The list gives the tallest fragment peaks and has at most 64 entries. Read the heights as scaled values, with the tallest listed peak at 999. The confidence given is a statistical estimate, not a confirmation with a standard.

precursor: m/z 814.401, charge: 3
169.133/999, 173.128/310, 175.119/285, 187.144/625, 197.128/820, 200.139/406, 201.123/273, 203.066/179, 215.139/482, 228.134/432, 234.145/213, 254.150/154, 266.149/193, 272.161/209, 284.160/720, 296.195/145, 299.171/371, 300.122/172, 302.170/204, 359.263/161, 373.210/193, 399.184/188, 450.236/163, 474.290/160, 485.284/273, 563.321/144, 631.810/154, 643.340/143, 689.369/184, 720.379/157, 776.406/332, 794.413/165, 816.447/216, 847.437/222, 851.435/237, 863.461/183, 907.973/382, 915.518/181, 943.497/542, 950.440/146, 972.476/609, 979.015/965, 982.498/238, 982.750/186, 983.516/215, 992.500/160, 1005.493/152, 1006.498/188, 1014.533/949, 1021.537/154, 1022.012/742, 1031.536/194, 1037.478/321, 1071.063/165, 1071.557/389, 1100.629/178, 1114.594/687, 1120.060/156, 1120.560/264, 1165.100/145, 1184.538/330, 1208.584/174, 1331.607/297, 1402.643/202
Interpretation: SDPVVSYRETVSEESNVLCLSK
Conf.: 99%
Runners-up: none found
Chemical formula: C103H169N27O39S
Calculated mass: 2440.1792 Da
Matched intensity: 20%
Bonds covered: 11 of 21
Precursor neutral mass: 2440.181 Da
Order not fixed by the main ion series: S1-D2, S6-Y7, R8-V11, S12-E13, S15-V17, C19-L20, S21-K22
Ion assignments: b2 (203.066), y2 (234.145), b3 (300.122), b4 (399.184), y4 (450.236), y5 (563.321), y15++ (847.437), y8 (863.461), y17++ (972.476), y9 (992.500), y18++ (1022.012), y19++ (1071.557), y20++ (1120.060), y20++ isotope (1120.560), y11 (1208.584)
Apparently also in the isolation window: LTSLAAALDENKDGKVNIDDLVK, 3+, precursor 814.77. Ions: b2 (215.139), b3 (302.170), y3 (359.263), y4 (474.290), y7 (816.447), y8 (915.518), y10 (1100.629)

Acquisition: The sample comes from Homo sapiens. The sample: strain: HEK293; material: cell lysate; extract: GFP-Trap affinity pull-down. Proteins were digested with trypsin. The fragmentation method was HCD, and the measurements were made on Q Exactive HF-X.